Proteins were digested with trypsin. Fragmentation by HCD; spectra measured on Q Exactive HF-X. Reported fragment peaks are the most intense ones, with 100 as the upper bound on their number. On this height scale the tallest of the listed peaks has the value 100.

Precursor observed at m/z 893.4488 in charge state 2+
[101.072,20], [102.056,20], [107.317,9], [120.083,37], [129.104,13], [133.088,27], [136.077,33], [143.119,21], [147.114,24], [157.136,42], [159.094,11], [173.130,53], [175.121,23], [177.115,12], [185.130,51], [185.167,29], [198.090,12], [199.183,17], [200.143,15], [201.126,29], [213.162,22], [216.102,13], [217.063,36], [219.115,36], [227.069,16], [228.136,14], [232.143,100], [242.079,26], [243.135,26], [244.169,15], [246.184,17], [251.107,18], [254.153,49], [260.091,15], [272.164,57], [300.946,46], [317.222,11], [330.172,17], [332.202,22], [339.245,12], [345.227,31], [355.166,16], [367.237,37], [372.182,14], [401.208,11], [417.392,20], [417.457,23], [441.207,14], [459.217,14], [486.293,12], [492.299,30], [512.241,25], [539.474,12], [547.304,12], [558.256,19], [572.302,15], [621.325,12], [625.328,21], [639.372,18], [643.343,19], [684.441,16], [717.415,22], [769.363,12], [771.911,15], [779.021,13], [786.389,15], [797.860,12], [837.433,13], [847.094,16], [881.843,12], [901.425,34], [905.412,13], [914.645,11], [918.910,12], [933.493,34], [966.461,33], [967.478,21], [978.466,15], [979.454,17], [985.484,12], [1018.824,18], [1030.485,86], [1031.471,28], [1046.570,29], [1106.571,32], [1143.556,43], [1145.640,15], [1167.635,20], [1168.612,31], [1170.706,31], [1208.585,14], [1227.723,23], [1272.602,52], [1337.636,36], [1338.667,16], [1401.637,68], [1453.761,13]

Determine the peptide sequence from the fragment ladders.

Precursor: m/z 893.4488; charge: 2+; neutral mass: 1784.883 Da.

The y ladder begins at 19.018 (water plus a proton) and is read from the C-terminus:
y1 175.121: +156.103 = R
y2 232.143: +57.022 = G
y3 345.227: +113.084 = L/I
y4 492.299: +147.072 = F
y5 639.372: +147.073 = F
y6 786.389: +147.017 = M(+15.99)
y7 901.425: +115.036 = D
y8 1030.485: +129.060 = E
y9 1143.556: +113.071 = L/I
y10 1272.602: +129.046 = E
y11 1401.637: +129.035 = E
Whole peptide (MH+) minus the last y ion: 384.25 = an unassigned stretch

Beginning at a proton (1.007), read the b ions from the N-terminus:
b2 185.130: +184.123 = perhaps A + L/I (order unknown)
b3 272.164: +87.034 = S
b 643.343: +371.179 = an unassigned stretch

b 272.164 plus y 1401.637 differs from the neutral mass plus two protons by 113.10 = L/I

Partial sequence: <gap 184.123>SLEELEDM(ox)FFLGR. Any L could be I.

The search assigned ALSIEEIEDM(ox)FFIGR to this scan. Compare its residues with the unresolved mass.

- AL: calculated 184.121, observed 184.123
Calculated mass 1784.865 Da; observed 1784.883 Da.

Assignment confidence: very strong, 99%
Peaks accounted for:
102.056: imm E
120.083: imm F
157.136: a2
175.121: y1
185.130: b2
232.143: y2
244.169: a3
254.153: b3-18
272.164: b3
345.227: y3
367.237: b4-18
372.182: internal IEE
492.299: y4
625.328: b6-18
639.372: y5
643.343: b6
769.363: y6-17
786.389: y6
837.433: y7-64
901.425: y7
1030.485: y8
1143.556: y9
1272.602: y10
1401.637: y11